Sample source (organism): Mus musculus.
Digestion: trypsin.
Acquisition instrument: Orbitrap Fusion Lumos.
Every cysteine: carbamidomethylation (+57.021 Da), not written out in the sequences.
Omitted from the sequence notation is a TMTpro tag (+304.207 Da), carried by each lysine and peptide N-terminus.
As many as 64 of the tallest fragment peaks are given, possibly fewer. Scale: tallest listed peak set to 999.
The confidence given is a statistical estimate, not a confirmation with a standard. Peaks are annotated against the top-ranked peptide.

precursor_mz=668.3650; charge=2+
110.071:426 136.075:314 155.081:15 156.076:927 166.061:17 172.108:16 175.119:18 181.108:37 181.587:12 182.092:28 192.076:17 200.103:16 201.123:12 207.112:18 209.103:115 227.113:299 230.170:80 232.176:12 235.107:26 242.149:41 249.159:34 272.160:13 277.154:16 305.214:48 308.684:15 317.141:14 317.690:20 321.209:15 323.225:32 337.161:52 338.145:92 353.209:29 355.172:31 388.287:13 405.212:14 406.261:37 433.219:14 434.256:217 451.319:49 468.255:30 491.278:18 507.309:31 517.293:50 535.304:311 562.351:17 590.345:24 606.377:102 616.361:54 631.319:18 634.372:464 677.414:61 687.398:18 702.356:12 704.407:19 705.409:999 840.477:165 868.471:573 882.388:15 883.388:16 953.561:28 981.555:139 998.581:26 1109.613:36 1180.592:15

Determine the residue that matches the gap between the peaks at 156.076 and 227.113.
The spacing comes out at 71.037. That corresponds to alanine (A), residue mass 71.037.

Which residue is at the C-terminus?
Histidine, i.e. H.

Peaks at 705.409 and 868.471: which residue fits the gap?
They sit 163.062 apart, and that matches tyrosine (Y) (residue mass 163.063).

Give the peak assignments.
156.08 → y1
227.11 → y2
355.17 → y3
468.26 → y4
631.32 → y5
702.36 → y6
434.26 → b1
535.30 → b2
634.37 → b3
705.41 → b4
868.47 → b5
981.56 → b6
1109.61 → b7
209.10 → y2-18
337.16 → y3-18
338.15 → y3-17
517.29 → b2-18
616.36 → b3-18
687.40 → b4-18
406.26 → a1
507.31 → a2
606.38 → a3
677.41 → a4
840.48 → a5
953.56 → a6
172.11 → QA-28 internal
200.10 → QA internal
201.12 → TV internal
207.11 → AY-28 internal
235.11 → AY internal
242.15 → LQ internal
249.16 → YL-28 internal
272.16 → TVA internal
277.15 → YL internal
405.21 → YLQ internal
110.07 → imm(H)
136.08 → imm(Y)
305.21 → whole tag

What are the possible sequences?
ETVAYLQAH
Assignment confidence: very high, 99%

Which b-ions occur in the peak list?
b1, b2, b3, b4, b5, b6 and b7.

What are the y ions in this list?
y1, y2, y3, y4, y5 and y6.

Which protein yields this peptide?
Rho GTPase-activating protein 1 (Arhgap1, Q5FWK3), residues 265 to 273.

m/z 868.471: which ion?
m/z 868.471 = b5; the first 5 residues (ETVAY), charge 1+.